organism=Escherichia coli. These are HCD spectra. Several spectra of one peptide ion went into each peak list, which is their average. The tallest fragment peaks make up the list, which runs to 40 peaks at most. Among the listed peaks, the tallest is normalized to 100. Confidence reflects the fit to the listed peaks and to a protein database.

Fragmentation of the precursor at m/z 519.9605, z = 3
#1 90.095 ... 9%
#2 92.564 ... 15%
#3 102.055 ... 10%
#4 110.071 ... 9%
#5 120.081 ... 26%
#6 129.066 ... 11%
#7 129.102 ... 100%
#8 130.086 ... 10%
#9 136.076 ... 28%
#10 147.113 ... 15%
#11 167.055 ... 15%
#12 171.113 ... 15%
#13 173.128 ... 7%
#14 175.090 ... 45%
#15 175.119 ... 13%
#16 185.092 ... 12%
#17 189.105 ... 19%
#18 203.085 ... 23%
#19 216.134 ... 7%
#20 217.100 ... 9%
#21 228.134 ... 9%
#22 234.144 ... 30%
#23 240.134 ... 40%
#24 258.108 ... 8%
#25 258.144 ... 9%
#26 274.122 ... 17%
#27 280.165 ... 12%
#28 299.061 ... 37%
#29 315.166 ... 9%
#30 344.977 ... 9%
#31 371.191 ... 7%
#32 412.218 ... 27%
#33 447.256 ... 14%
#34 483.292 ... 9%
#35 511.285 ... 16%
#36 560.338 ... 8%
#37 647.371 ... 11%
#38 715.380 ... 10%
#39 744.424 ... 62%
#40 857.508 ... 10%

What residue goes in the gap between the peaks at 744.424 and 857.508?
The gap is 113.084, which matches leucine or isoleucine (L/I), residue mass 113.084.

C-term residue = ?
Lysine (K)

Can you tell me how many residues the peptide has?
15 residues in total.

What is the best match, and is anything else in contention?
VCLGAEKIPSINVSK
Estimated probability: 0.99

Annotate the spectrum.
102.055 (immonium E); 129.102 (y1-H2O); 130.086 (y1-NH3); 147.113 (y1); 175.090 (a2); 203.085 (b2); 216.134 (y2-H2O); 234.144 (y2); 258.108 (internal GAE); 274.122 (internal CLG); 315.166 (internal SIN); 371.191 (internal LGAE); 412.218 (internal PSIN); 447.256 (y4); 511.285 (internal PSINV); 560.338 (y5); 647.371 (y6); 744.424 (y7); 857.508 (y8)

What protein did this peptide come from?
Pyruvate kinase II (pykA, P21599), residues 337 to 351.

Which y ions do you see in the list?
y1, y2, y4, y5, y6, y7 and y8.